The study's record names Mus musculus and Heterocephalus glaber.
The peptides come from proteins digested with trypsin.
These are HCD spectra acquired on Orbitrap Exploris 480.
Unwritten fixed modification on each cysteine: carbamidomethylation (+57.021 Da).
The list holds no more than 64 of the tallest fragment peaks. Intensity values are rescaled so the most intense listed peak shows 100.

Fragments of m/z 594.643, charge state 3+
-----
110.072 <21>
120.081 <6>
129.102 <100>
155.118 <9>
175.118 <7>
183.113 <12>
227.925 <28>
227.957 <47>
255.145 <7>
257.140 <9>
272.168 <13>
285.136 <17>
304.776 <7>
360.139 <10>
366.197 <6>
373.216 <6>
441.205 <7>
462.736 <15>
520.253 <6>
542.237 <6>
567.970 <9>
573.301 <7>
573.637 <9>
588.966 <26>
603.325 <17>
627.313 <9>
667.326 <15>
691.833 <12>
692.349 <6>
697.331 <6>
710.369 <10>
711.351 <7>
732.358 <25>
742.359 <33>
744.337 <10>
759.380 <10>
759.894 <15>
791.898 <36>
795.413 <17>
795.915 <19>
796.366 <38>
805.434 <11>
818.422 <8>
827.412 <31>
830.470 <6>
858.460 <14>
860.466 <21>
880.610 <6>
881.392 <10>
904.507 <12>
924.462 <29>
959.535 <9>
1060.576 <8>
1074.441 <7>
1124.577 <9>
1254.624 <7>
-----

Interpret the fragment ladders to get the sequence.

The precursor, m/z 594.643 with charge state 3+, has neutral mass 1780.907 Da.

y series | from C-terminus | start H2O + H+ (19.018):
y1 175.118: +156.100 = R
y2 272.168: +97.050 = P
y3 373.216: +101.048 = T
y4 520.253: +147.037 = M(+15.99)
y5 667.326: +147.073 = F
y6 796.366: +129.040 = E
y7 924.462: +128.096 = K
y9 1124.577: +200.115 = a mass that would fit L/I + S, or T + V
MH+ exceeds the last y ion by 657.34, corresponding to a gap, not read here

b ions in order from the N-terminus, measured from a proton (1.007):
b(n) 759.380: +758.373 = a gap, not read here
b(n) 858.460: +99.080 = V

Across the two ladders, b 759.380 to the complement of y 1124.577: 101.04 = T

From these steps alone: [gap 657.34]TVKEFM(+15.99)TPR.

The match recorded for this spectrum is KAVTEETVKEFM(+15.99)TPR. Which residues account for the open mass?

KAVTEE accounts for the 657.34 gap (calc. 657.333).
Its calculated mass is 1780.903 Da, and the precursor gives 1780.907.

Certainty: 0.99
Annotation: immonium F 120.081, y1+ 175.118, b2-NH3+ 183.113, y2-NH3+ 255.145, y2+ 272.168, int. TEE 360.139, y3+ 373.216, y7++ 462.736, y4+ 520.253, p-NH3+++ 588.966, y5-CH4SO+ 603.325, y10++ 627.313, y5+ 667.326, y11++ 691.833, y12++ 742.359, b7+ 759.380, y13-CH4SO++ 759.894, y13++ 791.898, b14-H2O++ 795.413, b14-H2O++ isotope 795.915, y6+ 796.366, y14-H2O++ 818.422, y14++ 827.412, b8+ 858.460, y7-CH4SO+ 860.466, y7+ 924.462, y8-CH4SO+ 959.535, y9-CH4SO+ 1060.576, y9+ 1124.577